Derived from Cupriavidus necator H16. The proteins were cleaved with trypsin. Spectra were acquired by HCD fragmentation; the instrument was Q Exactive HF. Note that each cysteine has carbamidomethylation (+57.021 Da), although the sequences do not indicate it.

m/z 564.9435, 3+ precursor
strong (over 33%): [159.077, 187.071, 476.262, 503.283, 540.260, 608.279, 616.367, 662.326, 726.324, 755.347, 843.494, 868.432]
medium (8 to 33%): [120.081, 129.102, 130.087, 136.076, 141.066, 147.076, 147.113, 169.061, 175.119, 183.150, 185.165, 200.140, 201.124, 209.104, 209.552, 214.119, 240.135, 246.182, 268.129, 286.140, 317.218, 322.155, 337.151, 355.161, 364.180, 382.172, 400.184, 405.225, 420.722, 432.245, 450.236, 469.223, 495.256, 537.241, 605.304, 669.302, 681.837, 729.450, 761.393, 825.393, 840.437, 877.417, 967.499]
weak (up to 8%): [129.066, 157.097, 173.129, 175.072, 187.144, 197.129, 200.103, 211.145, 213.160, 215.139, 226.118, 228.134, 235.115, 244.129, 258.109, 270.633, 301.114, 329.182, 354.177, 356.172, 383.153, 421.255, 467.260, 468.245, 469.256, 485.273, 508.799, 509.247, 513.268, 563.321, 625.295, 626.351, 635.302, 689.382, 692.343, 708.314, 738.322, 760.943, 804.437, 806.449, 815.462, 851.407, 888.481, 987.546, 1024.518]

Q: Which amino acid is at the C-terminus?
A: That is arginine (R).

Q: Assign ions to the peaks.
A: 175.119 [y1 +R], 322.155 [y2 +M[Oxidation]], 469.223 [y3 +F], 235.115 [y3++], 540.260 [y4 +A], 270.633 [y4++], 669.302 [y5 +E], 726.324 [y6 +G], 825.393 [y7 +V], 187.071 [b2 +DA], 301.114 [b3 +N], 400.184 [b4 +V], 537.241 [b5 +H], 608.279 [b6 +A], 755.347 [b7 +F], 868.432 [b8 +L], 967.499 [b9 +V], 1024.518 [b10 +G], 405.225 [y3-CH4SO], 476.262 [y4-CH4SO], 605.304 [y5-CH4SO], 662.326 [y6-CH4SO], 708.314 [y6-H2O], 761.393 [y7-CH4SO], 169.061 [b2-H2O], 382.172 [b4-H2O], 383.153 [b4-NH3], 738.322 [b7-NH3], 851.407 [b8-NH3], 159.077 [a2], 509.247 [a5], 840.437 [a8], 129.102 [int(VG-CO)], 157.097 [int(VG)], 185.165 [int(LV-CO)], 209.104 [int(HA)], 213.160 [int(LV)], 214.119 [int(NV)], 258.109 [int(GEA)], 268.129 [int(VGE-H2O)], 286.140 [int(VGE)], 356.172 [int(HAF)], 469.256 [int(HAFL)], 120.081 [immonium F]

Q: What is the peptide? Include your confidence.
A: DANVHAFLVGEAFM[Oxidation]R
Confidence: confident
Runners-up: none